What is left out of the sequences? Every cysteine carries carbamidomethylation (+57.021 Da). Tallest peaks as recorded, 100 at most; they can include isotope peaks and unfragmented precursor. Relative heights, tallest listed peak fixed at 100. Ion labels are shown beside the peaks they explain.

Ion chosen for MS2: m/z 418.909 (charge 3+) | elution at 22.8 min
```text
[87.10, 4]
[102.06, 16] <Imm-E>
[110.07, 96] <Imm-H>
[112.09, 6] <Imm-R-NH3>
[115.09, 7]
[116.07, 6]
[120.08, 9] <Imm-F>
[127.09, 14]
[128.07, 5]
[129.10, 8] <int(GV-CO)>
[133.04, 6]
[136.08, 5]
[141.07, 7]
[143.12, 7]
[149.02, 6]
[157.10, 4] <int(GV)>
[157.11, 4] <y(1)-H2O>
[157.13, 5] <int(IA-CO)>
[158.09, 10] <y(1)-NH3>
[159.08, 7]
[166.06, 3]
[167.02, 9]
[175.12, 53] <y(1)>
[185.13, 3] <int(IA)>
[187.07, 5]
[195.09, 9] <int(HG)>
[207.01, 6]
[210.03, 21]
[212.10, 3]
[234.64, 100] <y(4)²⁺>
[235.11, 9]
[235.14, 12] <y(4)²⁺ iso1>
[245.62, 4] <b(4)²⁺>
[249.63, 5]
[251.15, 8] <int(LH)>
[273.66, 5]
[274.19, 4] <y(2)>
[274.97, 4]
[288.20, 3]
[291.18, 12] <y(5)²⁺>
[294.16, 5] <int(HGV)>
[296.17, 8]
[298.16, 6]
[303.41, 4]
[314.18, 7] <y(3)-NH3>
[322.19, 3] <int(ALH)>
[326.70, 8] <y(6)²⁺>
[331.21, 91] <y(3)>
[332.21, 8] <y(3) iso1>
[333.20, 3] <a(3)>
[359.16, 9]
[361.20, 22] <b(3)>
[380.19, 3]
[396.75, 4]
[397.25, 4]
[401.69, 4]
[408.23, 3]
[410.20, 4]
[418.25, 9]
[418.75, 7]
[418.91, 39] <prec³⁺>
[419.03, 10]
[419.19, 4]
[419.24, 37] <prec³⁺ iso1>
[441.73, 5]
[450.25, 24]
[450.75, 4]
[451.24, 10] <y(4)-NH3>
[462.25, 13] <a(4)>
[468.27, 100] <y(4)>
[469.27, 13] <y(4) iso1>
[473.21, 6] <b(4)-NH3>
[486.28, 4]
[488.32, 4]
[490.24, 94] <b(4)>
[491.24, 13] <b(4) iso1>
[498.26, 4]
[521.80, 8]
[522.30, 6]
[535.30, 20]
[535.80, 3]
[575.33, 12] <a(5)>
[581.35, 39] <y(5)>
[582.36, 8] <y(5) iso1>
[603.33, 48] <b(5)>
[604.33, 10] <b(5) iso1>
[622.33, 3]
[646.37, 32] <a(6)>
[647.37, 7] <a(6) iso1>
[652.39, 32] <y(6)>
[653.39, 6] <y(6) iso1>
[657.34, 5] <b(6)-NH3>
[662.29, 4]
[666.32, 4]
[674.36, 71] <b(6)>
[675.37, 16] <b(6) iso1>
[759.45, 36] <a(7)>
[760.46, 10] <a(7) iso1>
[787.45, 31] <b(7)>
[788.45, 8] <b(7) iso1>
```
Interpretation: RGFEIALHGVR
Match probability: 99%
Modified residues: none | Elemental formula: C56H91N19O14 | Calculated mass: 1253.6993 Da | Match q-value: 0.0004 | Protein's organism: Candidatus Nitrospira | Precursor neutral mass: 1253.705 Da | Order not fixed by the main ion series: R1-F3

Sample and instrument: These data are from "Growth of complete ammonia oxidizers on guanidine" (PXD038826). Sample: Candidatus Nitrospira inopinata. Proteins were subjected to digestion with trypsin. Which instrument and fragmentation? Q Exactive HF and HCD.